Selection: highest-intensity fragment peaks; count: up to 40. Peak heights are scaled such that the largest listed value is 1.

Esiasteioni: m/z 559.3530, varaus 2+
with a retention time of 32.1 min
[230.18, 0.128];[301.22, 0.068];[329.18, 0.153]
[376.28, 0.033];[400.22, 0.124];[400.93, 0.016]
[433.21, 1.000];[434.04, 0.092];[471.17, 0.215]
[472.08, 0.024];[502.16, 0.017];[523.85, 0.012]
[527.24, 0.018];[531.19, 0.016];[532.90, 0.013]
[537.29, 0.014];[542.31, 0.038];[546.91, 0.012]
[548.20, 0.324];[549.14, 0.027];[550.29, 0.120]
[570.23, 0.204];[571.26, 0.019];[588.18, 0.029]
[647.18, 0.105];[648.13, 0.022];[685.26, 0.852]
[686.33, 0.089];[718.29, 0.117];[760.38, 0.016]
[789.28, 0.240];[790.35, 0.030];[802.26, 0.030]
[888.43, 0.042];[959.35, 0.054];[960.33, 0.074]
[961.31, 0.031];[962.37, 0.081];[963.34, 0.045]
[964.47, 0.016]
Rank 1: (tmt)-VAAVN(deam)GK(tmt) - secure, 99%
Chemical formula: C44[13C]8H90N10[15N]2O14 | Backbone bonds with an ion: 6 of 6 | Measured neutral mass: 1116.691 Da
Peaks accounted for: 301.22 a1, 329.18 b1, 376.28 y1, 400.22 b2, 433.21 y2, 434.04 y2 isotope, 471.17 b3, 472.08 b3 isotope, 542.31 a4, 548.20 y3, 549.14 y3 isotope, 550.29 prec-H2O++, 570.23 b4, 571.26 b4 isotope, 647.18 y4, 648.13 y4 isotope, 685.26 b5, 686.33 b5 isotope, 718.29 y5, 789.28 y6, 790.35 y6 isotope

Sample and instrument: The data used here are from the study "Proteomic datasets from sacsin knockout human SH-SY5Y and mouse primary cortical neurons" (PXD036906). The sample comes from Mus musculus. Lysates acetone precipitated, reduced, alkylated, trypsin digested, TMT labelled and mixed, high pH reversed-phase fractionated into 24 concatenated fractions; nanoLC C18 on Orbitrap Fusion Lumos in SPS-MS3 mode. The digestion used trypsin. Which fragmentation method? CID. Low-resolution MS/MS; allow 0.5 m/z on fragment masses.